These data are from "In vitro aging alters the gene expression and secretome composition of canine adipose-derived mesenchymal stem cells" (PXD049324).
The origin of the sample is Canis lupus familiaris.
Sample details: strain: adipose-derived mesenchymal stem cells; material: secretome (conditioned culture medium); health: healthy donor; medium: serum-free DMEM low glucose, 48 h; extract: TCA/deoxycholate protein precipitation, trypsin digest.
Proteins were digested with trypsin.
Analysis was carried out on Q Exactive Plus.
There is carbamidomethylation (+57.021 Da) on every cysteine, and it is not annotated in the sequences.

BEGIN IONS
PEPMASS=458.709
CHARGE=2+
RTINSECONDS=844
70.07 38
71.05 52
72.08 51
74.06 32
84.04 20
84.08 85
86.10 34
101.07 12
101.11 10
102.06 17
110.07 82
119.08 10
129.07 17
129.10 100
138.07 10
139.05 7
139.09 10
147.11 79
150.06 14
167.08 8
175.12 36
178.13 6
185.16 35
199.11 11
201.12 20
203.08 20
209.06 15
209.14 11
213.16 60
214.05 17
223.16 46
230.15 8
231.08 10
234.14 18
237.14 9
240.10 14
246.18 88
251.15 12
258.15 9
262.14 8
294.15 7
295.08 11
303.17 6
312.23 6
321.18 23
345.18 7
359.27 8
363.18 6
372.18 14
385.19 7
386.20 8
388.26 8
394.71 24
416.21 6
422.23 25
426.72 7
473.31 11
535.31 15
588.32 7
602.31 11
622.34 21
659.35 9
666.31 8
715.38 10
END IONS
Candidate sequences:
1. M[+15.9949]M[+15.9949]SLTSSK (confidence 99%)
Elemental formula: C35H65N9O15S2
Backbone bonds with an ion: 7 of 7
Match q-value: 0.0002
Source protein: Serine protease HTRA1 (HTRA1, A0A8C0RQ32)
Location: 392-399
Stretches of unproven order: none
Ions assigned:
147.11 y1 +K
234.14 y2 +S
321.18 y3 +S
422.23 y4 +T
535.31 y5 +L
622.34 y6 +S
385.19 y7++ +M[+15.9949]
295.08 b2 +M[+15.9949]M[+15.9949]
129.10 y1-H2O
231.08 b2-CH4SO
74.06 imm T
84.08 imm K-NH3
86.10 imm L/I
101.11 imm K